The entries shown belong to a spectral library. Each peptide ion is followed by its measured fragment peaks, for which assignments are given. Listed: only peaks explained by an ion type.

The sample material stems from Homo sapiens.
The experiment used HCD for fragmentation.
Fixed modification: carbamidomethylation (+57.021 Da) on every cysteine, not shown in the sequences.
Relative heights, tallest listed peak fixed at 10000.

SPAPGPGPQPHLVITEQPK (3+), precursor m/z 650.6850
BEGIN PEAKS
	127.086	355 = PG-CO internal
	129.102	380 = y(1)-H2O
	141.102	489 = PA-CO internal
	147.112	378 = y(1)
	155.081	966 = PG internal
	157.097	2734 = a(2)
	169.097	533 = PA internal
	185.092	6006 = b(2)
	226.119	412 = PQ internal
	226.154	570 = y(2)-H2O
	238.118	1187 = b(3)-H2O
	244.165	3535 = y(2)
	256.128	4521 = b(3)
	309.155	490 = PGPG internal
	354.214	385 = y(3)-H2O
	355.195	580 = y(3)-NH3
	372.222	415 = y(3)
	380.193	524 = PGPQ internal
	410.204	357 = b(5)
	512.251	657 = b(11)++
	534.265	717 = PGPGPQ internal
	565.644	5449 = y(16)+++
	581.334	802 = y(10)++
	589.323	1215 = y(17)+++
	602.313	1086 = y(5)
	693.892	706 = y(12)++
	715.396	1495 = y(6)
	722.399	869 = y(13)++
	770.925	4258 = y(14)++
	789.382	388 = b(9)
	790.923	446 = y(15)-NH3++
	799.436	4219 = y(15)++
	814.466	1737 = y(7)
	838.966	386 = y(16)-H2O++
	839.448	731 = y(16)-NH3++
	847.962	10000 = y(16)++
	883.482	1544 = y(17)++
	927.552	1049 = y(8)
	1161.662	1593 = y(10)
END PEAKS
Confidence: secure, 99%

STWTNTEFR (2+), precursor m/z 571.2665
BEGIN PEAKS
	102.055	151 = immonium E
	112.087	166 = immonium R-NH3
	120.081	1414 = immonium F
	158.092	513 = y(1)-NH3
	159.091	10000 = immonium W
	161.092	2052 = a(2)
	171.076	537 = b(2)-H2O
	175.119	1686 = y(1)
	189.087	1307 = b(2)
	198.087	153 = TN-H2O internal
	216.096	503 = TN internal
	260.139	814 = TW-CO internal
	288.133	740 = TW internal
	305.159	185 = y(2)-NH3
	322.186	2722 = y(2)
	357.155	764 = b(3)-H2O
	451.229	393 = y(3)
	458.201	212 = b(4)-H2O
	468.713	446 = y(7)-NH3++
	552.276	1061 = y(4)
	649.294	555 = y(5)-NH3
	666.319	3625 = y(5)
	750.335	582 = y(6)-NH3
	767.367	5947 = y(6)
	936.424	469 = y(7)-NH3
	953.444	3052 = y(7)
END PEAKS
Confidence: secure, 99%

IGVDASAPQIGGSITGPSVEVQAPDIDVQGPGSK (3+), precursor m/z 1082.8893
BEGIN PEAKS
	101.071	396 = immonium Q
	213.086	498 = PD internal
	226.118	696 = PQ internal
	228.134	599 = VQ internal
	229.117	370 = VE internal
	339.201	551 = PQI internal
	343.160	508 = DVQ internal
	357.175	421 = EVQ internal
	388.219	939 = y(4)
	413.201	695 = PSVE internal
	441.196	617 = PDID internal
	445.240	2056 = y(5)
	456.244	365 = b(5)
	512.271	414 = PSVEV internal
	525.265	654 = b(6)-H2O
	543.275	345 = b(6)
	556.272	509 = y(6)-NH3
	556.780	1440 = y(11)++
	573.298	1113 = y(6)
	586.317	414 = a(7)
	592.300	411 = y(12)++
	596.300	1013 = b(7)-H2O
	614.312	1951 = b(7)
	668.322	379 = PDIDVQ internal
	672.367	1137 = y(7)
	787.394	1083 = y(8)
	839.426	753 = b(9)
	900.474	781 = y(9)
	934.487	366 = b(10)-H2O
	952.508	1346 = b(10)
	1015.497	410 = y(10)
	1066.545	363 = b(12)
	1112.555	10000 = y(11)
	1183.593	3491 = y(12)
	1248.666	547 = b(14)-H2O
	1266.660	746 = b(14)
	1294.627	1224 = y(13)-NH3
	1311.649	1802 = y(13)
	1367.713	770 = b(15)
	1410.711	893 = y(14)
	1411.717	997 = y(14) 13C
	1424.730	556 = b(16)
	1425.745	561 = b(16) 13C
	1539.760	825 = y(15)
END PEAKS
Confidence: secure, 99%

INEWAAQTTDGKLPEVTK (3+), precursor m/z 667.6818
BEGIN PEAKS
	101.071	3254 = immonium Q
	102.055	2620 = immonium E
	129.102	10000 = y(1)-H2O
	130.086	2773 = y(1)-NH3
	147.113	6421 = y(1)
	159.091	6235 = immonium W
	200.139	2322 = a(2)
	211.107	3098 = b(2)-NH3
	228.135	7339 = b(2)
	230.151	812 = y(2)-H2O
	248.162	5210 = y(2)
	301.149	875 = AQT internal
	340.150	875 = b(3)-NH3
	347.228	1317 = y(3)
	357.175	3123 = b(3)
	430.173	2264 = NEW internal
	501.207	1045 = NEWA internal
	573.325	8750 = y(5)
	686.402	992 = y(6)
	694.379	988 = y(13)++
	729.891	936 = y(14)++
	871.528	977 = y(8)
	986.547	843 = y(9)
	1087.591	2043 = y(10)
	1188.647	2216 = y(11)
END PEAKS
Confidence: secure, 99%